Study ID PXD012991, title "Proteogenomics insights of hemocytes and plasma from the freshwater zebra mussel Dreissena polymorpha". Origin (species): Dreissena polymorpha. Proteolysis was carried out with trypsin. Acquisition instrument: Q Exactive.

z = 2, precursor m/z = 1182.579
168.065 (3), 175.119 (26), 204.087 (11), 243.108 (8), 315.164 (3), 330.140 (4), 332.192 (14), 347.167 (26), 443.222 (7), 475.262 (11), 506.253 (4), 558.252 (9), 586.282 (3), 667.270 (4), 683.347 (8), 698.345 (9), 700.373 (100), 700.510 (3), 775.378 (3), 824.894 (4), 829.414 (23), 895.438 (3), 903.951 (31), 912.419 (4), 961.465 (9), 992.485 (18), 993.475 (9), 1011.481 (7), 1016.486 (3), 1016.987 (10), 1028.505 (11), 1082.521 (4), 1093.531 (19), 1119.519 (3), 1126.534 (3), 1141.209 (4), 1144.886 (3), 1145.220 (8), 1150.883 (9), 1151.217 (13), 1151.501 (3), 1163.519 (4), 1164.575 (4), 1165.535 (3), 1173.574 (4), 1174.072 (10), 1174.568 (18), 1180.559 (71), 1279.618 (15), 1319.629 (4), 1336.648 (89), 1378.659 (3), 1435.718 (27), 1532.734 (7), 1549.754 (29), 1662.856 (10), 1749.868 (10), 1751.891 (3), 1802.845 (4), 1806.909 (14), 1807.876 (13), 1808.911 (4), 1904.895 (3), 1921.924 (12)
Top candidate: ISNQN(deam)GSLNVGVSTYEPQKGDR
Chance of being right: 99%
Other possibilities: none
Modified residues: deamidation on N5
Theoretical neutral mass: 2363.1353 Da
Intensity explained: 82%
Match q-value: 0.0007
From protein: Transcobalamin-like C-terminal domain-containing protein (DPMN_089122, A0A9D4KVD0)
Species: Dreissena polymorpha
Precursor neutral mass: 2363.143 Da
Assigned peaks:
| m/z | ion |
|---|---|
| 175.119 | y1 |
| 243.108 | int. NQ |
| 315.164 | b3 |
| 330.140 | y3-NH3 |
| 347.167 | y3 |
| 443.222 | b4 |
| 475.262 | y4 |
| 558.252 | b5 |
| 683.347 | y6-NH3 |
| 700.373 | y6 |
| 775.378 | y14++ |
| 829.414 | y7 |
| 895.438 | y17-NH3++ |
| 903.951 | y17++ |
| 912.419 | b9-NH3 |
| 961.465 | y18++ |
| 992.485 | y8 |
| 1011.481 | b10-NH3 |
| 1016.486 | y19-H2O++ |
| 1016.987 | y19-NH3++ |
| 1028.505 | b10 |
| 1082.521 | y20++ |
| 1093.531 | y9 |
| 1163.519 | y10-NH3 |
| 1173.574 | prec-H2O++ |
| 1174.072 | prec-NH3++ |
| 1174.568 | prec-NH3++ 13C |
| 1180.559 | y10 |
| 1279.618 | y11 |
| 1319.629 | y12-NH3 |
| 1336.648 | y12 |
| 1435.718 | y13 |
| 1532.734 | y14-NH3 |
| 1549.754 | y14 |
| 1662.856 | y15 |
| 1749.868 | y16 |
| 1806.909 | y17 |
| 1904.895 | y18-NH3 |
| 1921.924 | y18 |